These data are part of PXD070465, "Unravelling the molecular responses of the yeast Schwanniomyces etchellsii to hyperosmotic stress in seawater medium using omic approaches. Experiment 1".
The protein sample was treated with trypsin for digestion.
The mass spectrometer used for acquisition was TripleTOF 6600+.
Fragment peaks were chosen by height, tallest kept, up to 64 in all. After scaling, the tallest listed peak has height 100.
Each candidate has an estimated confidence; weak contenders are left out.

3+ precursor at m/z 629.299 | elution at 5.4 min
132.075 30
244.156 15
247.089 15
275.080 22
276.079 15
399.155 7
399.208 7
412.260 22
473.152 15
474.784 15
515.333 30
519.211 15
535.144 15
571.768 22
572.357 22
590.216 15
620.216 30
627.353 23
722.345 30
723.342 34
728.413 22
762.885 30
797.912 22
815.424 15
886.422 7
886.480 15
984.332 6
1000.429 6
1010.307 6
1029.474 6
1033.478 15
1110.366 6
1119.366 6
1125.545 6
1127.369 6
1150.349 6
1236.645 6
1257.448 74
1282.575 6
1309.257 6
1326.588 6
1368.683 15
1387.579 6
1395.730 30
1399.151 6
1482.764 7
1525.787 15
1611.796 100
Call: NC(+57.02)SEGGRPAAASTGSAPAPK, 90%
Modifications: carbamidomethylation on C2; Calculated mass: 1884.8748 Da; Intensity explained: 36%; Bond coverage: 8 of 19; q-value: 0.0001; Measured neutral mass: 1884.875 Da; Stretches of unproven order: G5-A10, S12-T13, G14-A16, P17-K20
Peak assignments: y18 (1611.80); y17²⁺ (762.89); y16 (1395.73); y7 (627.35); b2 (275.08); y4 (412.26); a2 (247.09); b4-H2O (473.15); y9 (815.42); y10 (886.48); y9-H2O²⁺ (399.21); y19²⁺ (886.42); b10 (1000.43)